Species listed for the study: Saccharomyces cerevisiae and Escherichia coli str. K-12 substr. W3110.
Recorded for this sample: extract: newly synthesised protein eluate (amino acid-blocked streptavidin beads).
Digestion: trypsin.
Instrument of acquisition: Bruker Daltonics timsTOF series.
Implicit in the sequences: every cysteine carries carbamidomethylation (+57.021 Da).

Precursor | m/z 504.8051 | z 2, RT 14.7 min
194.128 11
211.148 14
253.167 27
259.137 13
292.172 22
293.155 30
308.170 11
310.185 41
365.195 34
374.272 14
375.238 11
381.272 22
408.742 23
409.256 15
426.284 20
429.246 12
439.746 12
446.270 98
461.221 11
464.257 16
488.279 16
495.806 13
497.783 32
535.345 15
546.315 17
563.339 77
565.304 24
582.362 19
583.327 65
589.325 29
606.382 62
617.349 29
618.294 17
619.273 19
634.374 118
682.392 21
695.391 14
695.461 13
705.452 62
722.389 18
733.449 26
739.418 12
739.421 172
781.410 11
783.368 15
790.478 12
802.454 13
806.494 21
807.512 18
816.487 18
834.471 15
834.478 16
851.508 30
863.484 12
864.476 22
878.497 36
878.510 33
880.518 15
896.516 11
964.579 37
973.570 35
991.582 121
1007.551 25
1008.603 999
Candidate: LRGVHAVTR, probability 0.99
PTMs: none; Elemental formula: C43H77N17O11; Error: -3.2 ppm; Explained intensity: 73%; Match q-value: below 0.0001; Measured neutral mass: 1007.596 Da; Residues whose order the peaks leave open: L1-R2, T8-R9
Fragment annotation:
375.238 → y3+
446.270 → y4+
583.327 → y5+
292.172 → y5++
682.392 → y6+
739.421 → y7+
426.284 → b4+
563.339 → b5+
634.374 → b6+
733.449 → b7+
259.137 → y2-NH3+
429.246 → y4-NH3+
722.389 → y7-NH3+
878.497 → y8-NH3+
439.746 → y8-NH3++
253.167 → b2-NH3+
310.185 → b3-NH3+
409.256 → b4-NH3+
546.315 → b5-NH3+
617.349 → b6-NH3+
816.487 → b8-H2O+
408.742 → b8-H2O++
535.345 → a5+
606.382 → a6+
705.452 → a7+
495.806 → parent-H2O++
1008.603 → parent+
308.170 → int(VHA)
365.195 → int(GVHA)